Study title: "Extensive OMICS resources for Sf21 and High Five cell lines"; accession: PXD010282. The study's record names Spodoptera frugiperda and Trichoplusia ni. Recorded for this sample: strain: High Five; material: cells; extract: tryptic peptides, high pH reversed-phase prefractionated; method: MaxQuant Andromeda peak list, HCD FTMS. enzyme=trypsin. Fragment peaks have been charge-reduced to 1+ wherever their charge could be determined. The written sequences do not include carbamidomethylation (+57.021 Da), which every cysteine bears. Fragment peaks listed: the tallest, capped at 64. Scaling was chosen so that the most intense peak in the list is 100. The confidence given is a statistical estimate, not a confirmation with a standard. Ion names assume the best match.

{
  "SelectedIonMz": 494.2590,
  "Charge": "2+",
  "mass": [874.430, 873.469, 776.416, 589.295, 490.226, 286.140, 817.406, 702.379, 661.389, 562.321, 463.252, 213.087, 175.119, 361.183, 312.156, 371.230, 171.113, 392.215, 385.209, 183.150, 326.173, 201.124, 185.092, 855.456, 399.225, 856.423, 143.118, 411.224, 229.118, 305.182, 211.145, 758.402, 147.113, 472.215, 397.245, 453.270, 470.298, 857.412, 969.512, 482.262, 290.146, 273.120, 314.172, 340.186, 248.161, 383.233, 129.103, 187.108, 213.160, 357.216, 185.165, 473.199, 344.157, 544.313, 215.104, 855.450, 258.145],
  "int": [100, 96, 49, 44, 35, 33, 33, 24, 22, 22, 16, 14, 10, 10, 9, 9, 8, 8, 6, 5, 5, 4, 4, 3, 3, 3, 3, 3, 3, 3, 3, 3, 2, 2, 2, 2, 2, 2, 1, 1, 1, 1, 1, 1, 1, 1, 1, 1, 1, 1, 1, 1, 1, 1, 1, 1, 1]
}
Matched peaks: 143.12 [a2], 171.11 [b2], 175.12 [y1], 185.17 [internal-LV-CO], 201.12 [internal-DL-CO], 213.16 [internal-LV], 229.12 [internal-DL], 258.15 [a3], 273.12 [y2-NH3], 286.14 [b3], 290.15 [y2], 344.16 [y3-NH3], 361.18 [y3], 371.23 [a4], 385.21 [internal-GDLV], 399.23 [b4], 472.22 [y4-H2O], 473.20 [y4-NH3], 490.23 [y4], 589.30 [y5], 702.38 [y6], 817.41 [y7], 856.42 [y8-H2O], 874.43 [y8]
Peptide call: IGDLVEADR
Chance of being right: 0.99
Formula: C41H70N12O16 | Share of listed intensity explained: 54% | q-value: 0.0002 | Protein: Cytochrome b5 (LOC113493705, A0A7E5VGQ9) | Protein's organism: Trichoplusia ni | Residues whose order the peaks leave open: none